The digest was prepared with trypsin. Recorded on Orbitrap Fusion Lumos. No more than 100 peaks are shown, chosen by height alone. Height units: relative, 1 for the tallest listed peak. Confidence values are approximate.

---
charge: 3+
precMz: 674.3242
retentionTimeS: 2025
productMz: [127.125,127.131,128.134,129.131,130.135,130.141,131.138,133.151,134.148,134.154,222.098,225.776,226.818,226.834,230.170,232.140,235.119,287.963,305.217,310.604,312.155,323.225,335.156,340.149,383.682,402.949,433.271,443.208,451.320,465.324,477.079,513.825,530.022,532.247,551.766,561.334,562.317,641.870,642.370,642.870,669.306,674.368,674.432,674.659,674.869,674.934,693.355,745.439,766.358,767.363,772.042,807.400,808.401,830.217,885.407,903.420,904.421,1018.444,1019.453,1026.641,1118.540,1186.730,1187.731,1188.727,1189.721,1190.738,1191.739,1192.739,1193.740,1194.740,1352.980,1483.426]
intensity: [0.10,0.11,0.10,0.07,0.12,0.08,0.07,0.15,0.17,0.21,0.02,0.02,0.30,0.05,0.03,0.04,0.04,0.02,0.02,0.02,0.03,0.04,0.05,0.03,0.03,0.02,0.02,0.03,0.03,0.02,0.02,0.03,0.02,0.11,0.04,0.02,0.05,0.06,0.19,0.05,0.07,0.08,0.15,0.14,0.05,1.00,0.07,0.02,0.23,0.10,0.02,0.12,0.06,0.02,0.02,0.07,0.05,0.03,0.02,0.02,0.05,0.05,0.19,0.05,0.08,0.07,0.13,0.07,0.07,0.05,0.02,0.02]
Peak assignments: 127.13 -> reporter ion, 127.13 -> reporter ion, 128.13 -> reporter ion, 129.13 -> reporter ion, 130.14 -> reporter ion, 130.14 -> reporter ion, 131.14 -> reporter ion, 133.15 -> reporter ion, 134.15 -> reporter ion, 134.15 -> reporter ion, 232.14 -> y2, 312.16 -> int. PVD, 335.16 -> y7²⁺, 383.68 -> y8²⁺, 443.21 -> y9-H2O²⁺, 532.25 -> y6, 562.32 -> b3, 669.31 -> y7, 693.36 -> b4, 766.36 -> y8, 767.36 -> y8 iso1, 807.40 -> b5, 808.40 -> b5 iso1, 885.41 -> y9-H2O, 903.42 -> y9, 904.42 -> y9 iso1, 1018.44 -> y10, 1019.45 -> y10 iso1, 1118.54 -> b8
ID: [+304.2071]-GT[+27.9949]AMNPVDHPHGGGEGR, strong, 85%; else other, very weak, 15%
Mods: a TMTpro tag on the N-terminus and formylation on T2
Calculated mass: 2019.9506 Da
Share of listed intensity explained: 41%
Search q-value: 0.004